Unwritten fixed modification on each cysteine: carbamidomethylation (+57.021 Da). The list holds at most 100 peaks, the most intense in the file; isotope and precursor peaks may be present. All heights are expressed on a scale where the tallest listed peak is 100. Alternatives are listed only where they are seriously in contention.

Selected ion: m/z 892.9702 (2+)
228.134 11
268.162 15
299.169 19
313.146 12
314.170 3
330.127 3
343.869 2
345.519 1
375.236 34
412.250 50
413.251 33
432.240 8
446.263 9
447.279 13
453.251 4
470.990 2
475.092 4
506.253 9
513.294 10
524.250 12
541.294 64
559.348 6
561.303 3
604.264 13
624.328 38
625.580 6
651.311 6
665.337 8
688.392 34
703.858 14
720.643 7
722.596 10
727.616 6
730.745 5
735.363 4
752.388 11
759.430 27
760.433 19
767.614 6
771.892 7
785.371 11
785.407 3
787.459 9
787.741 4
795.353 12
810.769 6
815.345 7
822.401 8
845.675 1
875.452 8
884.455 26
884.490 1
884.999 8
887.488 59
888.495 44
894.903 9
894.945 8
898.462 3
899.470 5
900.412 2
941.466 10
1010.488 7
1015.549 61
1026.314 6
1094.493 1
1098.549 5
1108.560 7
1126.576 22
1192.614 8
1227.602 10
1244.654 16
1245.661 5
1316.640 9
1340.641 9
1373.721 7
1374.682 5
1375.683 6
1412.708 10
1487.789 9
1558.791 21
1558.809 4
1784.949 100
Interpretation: VQALETQQQAELASLR
Est. probability: 99%
Modifications: none | Formula: C75H129N23O27 | Matched intensity: 52% | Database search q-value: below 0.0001 | From protein: Angiopoietin 4 (ANGPT4, F6R6V3) | Residues: 202-217 | Measured neutral mass: 1783.926 Da | Stretches of unproven order: V1-Q2, T6-Q7, S14-R16
Interpreted peaks: 541.294 b(5), 1015.549 y(9), 887.488 y(8), 412.250 b(4), 888.495 y(8) iso1, 624.328 b(6)-H2O, 375.236 y(3), 688.392 y(6), 759.430 y(7), 884.455 precursor-NH3 2+, 1126.576 y(10)-NH3, 760.433 y(7) iso1, 299.169 b(3), 1244.654 y(11), 752.388 b(7)-H2O, 228.134 b(2), 1227.602 y(11)-NH3, 446.263 y(4), 1373.721 y(12), 559.348 y(5), 1245.661 y(11) iso1, 314.170 int. ALE, 898.462 b(8)

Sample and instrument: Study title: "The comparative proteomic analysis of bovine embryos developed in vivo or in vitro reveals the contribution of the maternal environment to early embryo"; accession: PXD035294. Sample origin: Bos taurus. Conditions of this sample: material: pool of 4 embryos; time: 4-6 cell stage. The proteins had been digested by trypsin. Mass spectrometer used: timsTOF.